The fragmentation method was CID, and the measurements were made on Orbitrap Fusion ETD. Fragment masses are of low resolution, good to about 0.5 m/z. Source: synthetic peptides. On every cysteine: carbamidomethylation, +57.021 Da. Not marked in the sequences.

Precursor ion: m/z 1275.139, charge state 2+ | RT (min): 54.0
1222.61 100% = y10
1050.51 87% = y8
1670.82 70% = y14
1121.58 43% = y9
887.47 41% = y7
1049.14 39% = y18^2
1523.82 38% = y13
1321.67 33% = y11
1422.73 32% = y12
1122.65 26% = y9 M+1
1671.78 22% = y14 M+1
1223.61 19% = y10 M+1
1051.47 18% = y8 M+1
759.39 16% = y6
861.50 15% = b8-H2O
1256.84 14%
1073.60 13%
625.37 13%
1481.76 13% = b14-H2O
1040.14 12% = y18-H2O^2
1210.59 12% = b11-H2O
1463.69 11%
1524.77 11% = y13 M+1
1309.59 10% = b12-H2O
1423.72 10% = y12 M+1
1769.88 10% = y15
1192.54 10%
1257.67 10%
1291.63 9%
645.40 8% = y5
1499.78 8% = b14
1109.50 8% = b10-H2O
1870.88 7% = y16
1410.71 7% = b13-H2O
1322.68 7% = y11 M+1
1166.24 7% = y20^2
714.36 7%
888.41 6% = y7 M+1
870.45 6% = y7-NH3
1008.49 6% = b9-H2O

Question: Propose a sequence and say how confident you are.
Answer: AFSFPETVFTTVTAYQNQQITR
Confidence: very high
Alternatives: none